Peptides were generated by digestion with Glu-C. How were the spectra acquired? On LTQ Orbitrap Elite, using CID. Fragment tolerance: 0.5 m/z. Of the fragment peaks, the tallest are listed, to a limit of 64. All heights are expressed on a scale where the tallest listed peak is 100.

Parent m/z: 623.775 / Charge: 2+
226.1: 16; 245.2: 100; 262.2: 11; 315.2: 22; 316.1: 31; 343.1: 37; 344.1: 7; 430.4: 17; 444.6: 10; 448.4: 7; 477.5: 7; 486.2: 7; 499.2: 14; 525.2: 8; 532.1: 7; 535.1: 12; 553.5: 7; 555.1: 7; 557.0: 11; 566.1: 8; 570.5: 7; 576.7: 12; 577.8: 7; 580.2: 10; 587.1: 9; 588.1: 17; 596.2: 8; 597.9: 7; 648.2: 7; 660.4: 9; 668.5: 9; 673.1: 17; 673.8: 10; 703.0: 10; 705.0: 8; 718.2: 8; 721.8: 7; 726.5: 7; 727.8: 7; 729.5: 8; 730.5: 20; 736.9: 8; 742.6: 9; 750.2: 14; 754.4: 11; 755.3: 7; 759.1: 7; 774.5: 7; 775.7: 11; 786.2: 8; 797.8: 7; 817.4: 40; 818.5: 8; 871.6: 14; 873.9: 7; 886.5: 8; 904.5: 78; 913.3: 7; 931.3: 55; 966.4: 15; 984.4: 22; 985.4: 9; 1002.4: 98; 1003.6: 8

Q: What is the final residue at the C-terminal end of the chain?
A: Glutamate, symbol E.

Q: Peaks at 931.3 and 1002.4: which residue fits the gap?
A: The difference is 71.1, which corresponds to alanine (A), residue mass 71.0.

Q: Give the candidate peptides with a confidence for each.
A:
#1 [Acetyl]-SNVSSEDGIAPE [0.99]

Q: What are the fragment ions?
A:
226.1  b2-H2O
245.2  y2
315.2  a3
316.1  y3
343.1  b3
430.4  b4
486.2  y5
499.2  b5-H2O
730.5  y7
817.4  y8
818.5  y8 iso1
904.5  y9
913.3  b9-H2O
931.3  b9
984.4  b10-H2O
1002.4  b10

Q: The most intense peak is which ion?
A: The peak at m/z 245.2 is assigned to y2, which represents the last 2 residues (PE), charge 1+.